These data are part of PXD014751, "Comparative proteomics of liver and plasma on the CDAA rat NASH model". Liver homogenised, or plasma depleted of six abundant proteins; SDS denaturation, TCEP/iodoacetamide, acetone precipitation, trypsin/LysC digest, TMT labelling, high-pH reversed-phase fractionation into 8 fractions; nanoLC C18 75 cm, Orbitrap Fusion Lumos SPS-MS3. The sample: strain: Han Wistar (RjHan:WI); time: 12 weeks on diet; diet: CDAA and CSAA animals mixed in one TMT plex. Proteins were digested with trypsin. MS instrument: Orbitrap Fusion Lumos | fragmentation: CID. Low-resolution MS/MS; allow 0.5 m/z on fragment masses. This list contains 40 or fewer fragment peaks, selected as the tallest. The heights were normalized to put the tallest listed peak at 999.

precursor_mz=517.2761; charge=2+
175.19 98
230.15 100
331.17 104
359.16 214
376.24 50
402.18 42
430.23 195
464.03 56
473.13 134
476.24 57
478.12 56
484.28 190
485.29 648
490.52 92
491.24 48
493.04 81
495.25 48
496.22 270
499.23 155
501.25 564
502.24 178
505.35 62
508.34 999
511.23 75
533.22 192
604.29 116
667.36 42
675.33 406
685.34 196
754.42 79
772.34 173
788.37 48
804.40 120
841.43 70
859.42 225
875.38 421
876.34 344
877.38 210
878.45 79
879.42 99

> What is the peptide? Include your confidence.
{"(+229.16)-EAAPSSSR": "confident, 99%"}

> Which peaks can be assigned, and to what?
175.19  y1
331.17  a1 or y3-H2O
359.16  b1
402.18  a2
430.23  b2
473.13  a3
484.28  b3-NH3
501.25  b3
502.24  b3 isotope
508.34  precursor-H2O++
533.22  y5
604.29  y6
667.36  b5-H2O
675.33  y7
685.34  b5
754.42  b6-H2O
772.34  b6
841.43  b7-H2O
859.42  b7

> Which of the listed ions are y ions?
y1, y5, y6 and y7.

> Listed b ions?
b1, b2, b3, b5, b6 and b7.